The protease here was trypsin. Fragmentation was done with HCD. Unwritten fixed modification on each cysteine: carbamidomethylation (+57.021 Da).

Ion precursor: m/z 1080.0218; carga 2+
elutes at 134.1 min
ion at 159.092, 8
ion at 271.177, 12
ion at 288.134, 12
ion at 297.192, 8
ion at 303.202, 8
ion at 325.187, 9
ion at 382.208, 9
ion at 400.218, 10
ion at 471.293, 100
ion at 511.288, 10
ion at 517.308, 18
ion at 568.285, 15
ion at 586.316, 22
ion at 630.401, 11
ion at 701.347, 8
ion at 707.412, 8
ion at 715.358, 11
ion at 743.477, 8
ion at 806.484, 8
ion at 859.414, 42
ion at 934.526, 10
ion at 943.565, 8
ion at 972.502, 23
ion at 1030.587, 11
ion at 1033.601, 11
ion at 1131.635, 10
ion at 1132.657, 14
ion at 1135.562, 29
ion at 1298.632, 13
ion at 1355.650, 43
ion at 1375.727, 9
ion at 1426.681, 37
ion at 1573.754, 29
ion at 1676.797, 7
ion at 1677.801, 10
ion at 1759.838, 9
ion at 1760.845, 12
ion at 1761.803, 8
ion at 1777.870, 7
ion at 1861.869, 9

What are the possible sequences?
GAGLTWFAGYYLGTDDPAGVK, secure, 99%

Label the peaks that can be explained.
m/z 159.092: imm W
m/z 288.134: internal-TW
m/z 303.202: y3
m/z 325.187: internal-PAGV
m/z 382.208: b5-H2O
m/z 400.218: b5
m/z 471.293: y5
m/z 568.285: y11(2+)
m/z 586.316: y6
m/z 701.347: y7
m/z 715.358: b7-H2O
m/z 859.414: y9
m/z 972.502: y10
m/z 1135.562: y11
m/z 1298.632: y12
m/z 1355.650: y13
m/z 1426.681: y14
m/z 1759.838: y16
m/z 1760.845: y16+i

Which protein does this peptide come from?
Porin (Bd0425, Q6MQN6, Bdellovibrio bacteriovorus), residues 198 to 218.

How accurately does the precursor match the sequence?
Compared with the calculated m/z (1080.0258), the error amounts to -3.7 ppm.

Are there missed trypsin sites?
Missed cleavages: none.

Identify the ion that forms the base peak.
Ion y5 is the peak at m/z 471.293: the last 5 residues (PAGVK), charge 1+.